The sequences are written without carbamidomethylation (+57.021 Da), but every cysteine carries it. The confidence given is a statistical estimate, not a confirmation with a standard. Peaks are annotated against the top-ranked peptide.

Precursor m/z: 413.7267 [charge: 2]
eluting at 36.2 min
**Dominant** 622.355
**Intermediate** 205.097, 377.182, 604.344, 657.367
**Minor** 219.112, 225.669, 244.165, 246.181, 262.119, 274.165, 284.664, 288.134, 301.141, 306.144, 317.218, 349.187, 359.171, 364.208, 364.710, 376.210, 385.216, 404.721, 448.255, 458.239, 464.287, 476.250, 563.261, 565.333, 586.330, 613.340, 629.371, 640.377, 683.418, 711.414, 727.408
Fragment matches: y2 +VK = 246.181; y3 +A = 317.218; y4 +F = 464.287; y5 +T = 565.333; y6 +G = 622.355; y7^2+ +F = 385.216; b2 +GF = 205.097; b3 +G = 262.119; y5-H2O^2+ = 274.165; y6-H2O = 604.344; y7-H2O^2+ = 376.210; b6-H2O = 563.261; parent-H2O^2+ = 404.721; internal-FA = 219.112; internal-FGT-H2O = 288.134; internal-FGT = 306.144; internal-GTFA = 377.182
Plausible peptides:
* GFGTFAVK (confident)
Mods: none; Molecular formula: C40H59N9O10; Monoisotopic mass: 825.4385 Da; Precursor error: +0.4 ppm; Intensity explained: 75%; Backbone bonds with an ion: 6 of 7; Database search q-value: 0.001; Cleavage: one end was not made by the enzyme; Order taken from the database: V7-K8

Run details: The sample was digested using trypsin. Instrument: Orbitrap Exploris 480; fragmentation: HCD.